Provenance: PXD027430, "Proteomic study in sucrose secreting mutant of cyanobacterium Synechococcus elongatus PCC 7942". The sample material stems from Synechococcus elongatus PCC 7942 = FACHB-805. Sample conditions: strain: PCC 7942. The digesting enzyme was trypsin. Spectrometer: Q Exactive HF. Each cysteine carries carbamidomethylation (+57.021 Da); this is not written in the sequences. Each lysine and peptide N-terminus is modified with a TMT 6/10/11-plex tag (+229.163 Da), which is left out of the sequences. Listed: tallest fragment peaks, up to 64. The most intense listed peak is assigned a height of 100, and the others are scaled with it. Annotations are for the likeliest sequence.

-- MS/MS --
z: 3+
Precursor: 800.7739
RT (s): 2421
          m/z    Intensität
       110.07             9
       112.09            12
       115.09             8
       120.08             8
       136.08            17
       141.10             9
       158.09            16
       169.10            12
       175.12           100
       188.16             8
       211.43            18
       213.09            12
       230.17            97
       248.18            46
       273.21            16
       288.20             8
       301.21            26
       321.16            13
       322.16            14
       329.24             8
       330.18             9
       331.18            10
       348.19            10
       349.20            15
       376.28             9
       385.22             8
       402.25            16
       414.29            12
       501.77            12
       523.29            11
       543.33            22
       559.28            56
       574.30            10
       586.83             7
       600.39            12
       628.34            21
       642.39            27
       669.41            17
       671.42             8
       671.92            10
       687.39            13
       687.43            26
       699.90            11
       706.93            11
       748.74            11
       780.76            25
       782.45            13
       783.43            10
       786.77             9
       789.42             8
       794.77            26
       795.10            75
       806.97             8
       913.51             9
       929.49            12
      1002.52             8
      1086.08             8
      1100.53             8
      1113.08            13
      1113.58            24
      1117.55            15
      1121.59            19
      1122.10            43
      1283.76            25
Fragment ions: y1 = 175.12, y2 = 288.20, y3 = 402.25, y5 = 628.34, y9 = 1283.76, y9²⁺ = 642.39, y10²⁺ = 699.90, y14²⁺ = 929.49, b1 = 301.21, b2 = 414.29, b3 = 543.33, b7 = 1002.52, b7²⁺ = 501.77, b8 = 1117.55, b8²⁺ = 559.28, y1-NH3 = 158.09, y3-NH3 = 385.22, b8-NH3 = 1100.53, a1 = 273.21, prec-H2O³⁺ = 794.77, prec-NH3³⁺ = 795.10, R-NH3 immonium = 112.09, tag ion = 230.17
Plausible peptides:
  AIEMGRDDLANKPENIR: 0.99
Elemental formula: C96[13C]8H176N28[15N]2O32S
Calculated monoisotopic mass: 2399.2997 Da
Protein: Elongation factor Ts (tsf, Q31K58)
Species: Synechococcus elongatus
Neutral mass: 2399.300 Da